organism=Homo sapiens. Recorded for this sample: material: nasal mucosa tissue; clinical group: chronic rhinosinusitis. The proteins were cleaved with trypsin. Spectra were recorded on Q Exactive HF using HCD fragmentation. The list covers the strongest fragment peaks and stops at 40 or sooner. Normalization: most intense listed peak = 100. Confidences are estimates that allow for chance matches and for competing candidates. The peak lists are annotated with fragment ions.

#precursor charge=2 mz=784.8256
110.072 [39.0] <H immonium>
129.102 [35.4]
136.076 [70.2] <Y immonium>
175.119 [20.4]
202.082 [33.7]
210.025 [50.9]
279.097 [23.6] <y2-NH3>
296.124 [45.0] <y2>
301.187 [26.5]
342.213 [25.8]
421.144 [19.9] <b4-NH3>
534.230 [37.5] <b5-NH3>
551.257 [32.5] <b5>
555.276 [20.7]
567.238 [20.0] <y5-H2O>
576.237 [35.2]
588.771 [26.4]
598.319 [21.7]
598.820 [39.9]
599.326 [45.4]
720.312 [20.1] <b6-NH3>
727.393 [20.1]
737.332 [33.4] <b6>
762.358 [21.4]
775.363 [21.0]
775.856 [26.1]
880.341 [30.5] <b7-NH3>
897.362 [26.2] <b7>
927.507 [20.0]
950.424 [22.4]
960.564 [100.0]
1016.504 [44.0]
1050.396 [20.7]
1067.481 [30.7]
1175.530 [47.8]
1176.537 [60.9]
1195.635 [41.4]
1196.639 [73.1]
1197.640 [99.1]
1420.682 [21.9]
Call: QDGHLWC[Carbamidomethyl]STTSNY
Probability: 0.90
Elemental formula: C66H93N19O24S | Monoisotopic mass: 1567.6362 Da | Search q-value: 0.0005 | Protein: Fibronectin (FN1, P02751) | Cleavage: one end was not made by the enzyme | Order not shown by the fragments: Q1-L5, S8-S11, N12-Y13